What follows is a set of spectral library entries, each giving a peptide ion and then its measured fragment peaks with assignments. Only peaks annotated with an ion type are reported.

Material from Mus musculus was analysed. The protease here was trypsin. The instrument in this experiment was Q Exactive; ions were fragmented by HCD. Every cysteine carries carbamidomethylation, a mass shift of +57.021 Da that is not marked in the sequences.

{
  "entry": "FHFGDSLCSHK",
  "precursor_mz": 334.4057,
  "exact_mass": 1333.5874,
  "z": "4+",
  "mz": [110.072,120.081,129.103,130.087,133.043,147.113,257.140,266.121,266.162,285.135,371.198,432.203,513.227,531.235,644.319],
  "intensity": [90,100,15,18,5,27,8,5,3,32,5,7,3,15,5],
  "ann": ["immonium H","immonium F","y1-H2O","y1-NH3","immonium C(cam)","y1","a2","y4++","y2-H2O","b2","y3","b3","y4-H2O","y4","y5"]
}
Estimated probability: 0.99

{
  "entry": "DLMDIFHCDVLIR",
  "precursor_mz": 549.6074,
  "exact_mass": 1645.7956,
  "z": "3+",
  "mz": [175.119,201.124,229.118,456.740,500.356,644.330,644.834,709.850,775.406,912.475],
  "intensity": [16,100,20,37,16,12,13,19,23,11],
  "ann": ["y1","a2","b2","y7++","y4","y10++","y10++ isotope","y11++","y6","y7"]
}
Estimated probability: 0.99